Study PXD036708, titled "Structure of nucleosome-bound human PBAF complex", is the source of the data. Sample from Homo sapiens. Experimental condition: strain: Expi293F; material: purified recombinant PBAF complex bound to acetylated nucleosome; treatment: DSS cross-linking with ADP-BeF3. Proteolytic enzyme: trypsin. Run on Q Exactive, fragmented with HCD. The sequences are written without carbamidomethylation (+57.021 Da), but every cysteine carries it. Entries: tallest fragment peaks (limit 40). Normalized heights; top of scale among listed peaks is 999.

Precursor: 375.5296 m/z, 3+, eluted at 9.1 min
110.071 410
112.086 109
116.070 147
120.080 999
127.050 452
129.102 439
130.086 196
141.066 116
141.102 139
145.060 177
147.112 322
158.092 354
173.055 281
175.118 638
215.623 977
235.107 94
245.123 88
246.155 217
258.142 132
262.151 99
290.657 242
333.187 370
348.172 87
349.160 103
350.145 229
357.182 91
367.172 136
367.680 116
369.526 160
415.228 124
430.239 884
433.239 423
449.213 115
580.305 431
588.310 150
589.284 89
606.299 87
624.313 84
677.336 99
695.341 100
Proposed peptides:
- QTHVASAPASR | 99%
Modifications: none
Formula: C46H77N17O16
Theoretical neutral mass: 1123.5734 Da
Error: -5.7 ppm
Backbone bonds with an ion: 7 of 10
Residues the ladder does not order: Q1-H3, V4-A5
Explained peaks: 110.071: immonium H | 112.086: immonium R-NH3 | 158.092: y1-NH3 | 175.118: y1 | 215.623: y4(2+) | 245.123: y2-NH3 | 258.142: internal VAS | 262.151: y2 | 333.187: y3 | 348.172: b7(2+) | 349.160: b3-H2O | 350.145: b3-NH3 | 367.172: b3 | 369.526: p-H2O(3+) | 430.239: y4 | 449.213: b4-NH3 | 588.310: y6 | 606.299: b6-H2O | 624.313: b6 | 677.336: b7-H2O | 695.341: b7